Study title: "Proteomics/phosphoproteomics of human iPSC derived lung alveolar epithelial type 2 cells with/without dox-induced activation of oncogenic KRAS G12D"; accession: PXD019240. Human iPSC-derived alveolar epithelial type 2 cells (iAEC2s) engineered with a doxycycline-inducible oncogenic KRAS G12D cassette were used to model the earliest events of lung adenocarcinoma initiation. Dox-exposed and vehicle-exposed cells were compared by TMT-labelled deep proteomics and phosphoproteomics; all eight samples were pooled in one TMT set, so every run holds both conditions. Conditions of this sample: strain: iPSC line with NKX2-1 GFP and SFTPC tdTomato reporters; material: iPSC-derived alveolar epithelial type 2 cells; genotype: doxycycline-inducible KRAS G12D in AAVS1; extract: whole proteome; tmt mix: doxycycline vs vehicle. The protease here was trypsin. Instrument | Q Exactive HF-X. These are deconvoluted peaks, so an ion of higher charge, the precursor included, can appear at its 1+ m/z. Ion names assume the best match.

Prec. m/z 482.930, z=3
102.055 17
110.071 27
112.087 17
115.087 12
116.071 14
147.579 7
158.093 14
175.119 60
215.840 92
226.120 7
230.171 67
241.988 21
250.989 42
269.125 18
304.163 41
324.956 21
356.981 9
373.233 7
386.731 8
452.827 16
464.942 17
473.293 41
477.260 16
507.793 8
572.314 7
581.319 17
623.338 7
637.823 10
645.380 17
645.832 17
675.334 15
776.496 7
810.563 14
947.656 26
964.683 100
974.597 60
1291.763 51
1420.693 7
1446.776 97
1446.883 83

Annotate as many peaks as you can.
{"175.119": "y1 +R", "304.163": "y2 +E", "675.334": "y5 +LEE", "581.319": "y7^2 +K(+229.16)E", "386.731": "b4^2", "507.793": "b6^2 +LE", "572.314": "b7^2 +E", "158.093": "y1-NH3", "269.125": "b2-NH3", "102.055": "a1", "477.260": "precursor-NH3^3", "1446.776": "precursor", "112.087": "R-NH3 immonium", "230.171": "intact tag"}

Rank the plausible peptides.
ERK(+229.16)ELEEER (very strong)

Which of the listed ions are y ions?
y1, y2, y5 and y7.

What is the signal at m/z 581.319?
The ion observed at m/z 581.319 is y7^2. It represents the last 7 residues (KELEEER), charge 2+.

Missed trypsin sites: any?
The chain stayed uncut after R2 and K3, which makes 2.